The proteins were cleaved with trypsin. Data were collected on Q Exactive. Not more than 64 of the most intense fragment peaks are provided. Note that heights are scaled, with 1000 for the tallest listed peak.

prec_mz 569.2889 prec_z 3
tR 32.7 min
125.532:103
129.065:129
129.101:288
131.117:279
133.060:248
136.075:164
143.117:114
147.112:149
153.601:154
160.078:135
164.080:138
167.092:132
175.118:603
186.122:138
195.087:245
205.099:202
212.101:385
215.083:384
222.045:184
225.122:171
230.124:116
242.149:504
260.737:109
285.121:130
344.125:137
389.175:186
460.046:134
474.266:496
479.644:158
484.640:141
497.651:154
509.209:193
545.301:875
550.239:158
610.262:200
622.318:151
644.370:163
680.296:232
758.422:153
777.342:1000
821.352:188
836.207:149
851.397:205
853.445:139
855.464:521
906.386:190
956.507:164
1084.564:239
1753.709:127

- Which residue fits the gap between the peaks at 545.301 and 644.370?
  The two peaks differ by 99.069; this matches valine (V), residue mass 99.068.

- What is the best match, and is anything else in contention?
  LQADGHGATPNVAAVER
ID confidence: very strong

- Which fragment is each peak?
  * 175.118 = y1
* 225.122 = b2-NH3
* 242.149 = b2
* 474.266 = y4
* 545.301 = y5
* 644.370 = y6
* 851.397 = b9
* 855.464 = y8
* 956.507 = y9
* 1084.564 = y11

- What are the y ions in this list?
  y1, y4, y5, y6, y8, y9 and y11.

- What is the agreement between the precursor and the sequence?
  The computed m/z is 569.2921; the error is therefore -5.5 ppm.

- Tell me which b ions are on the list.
  b2 and b9.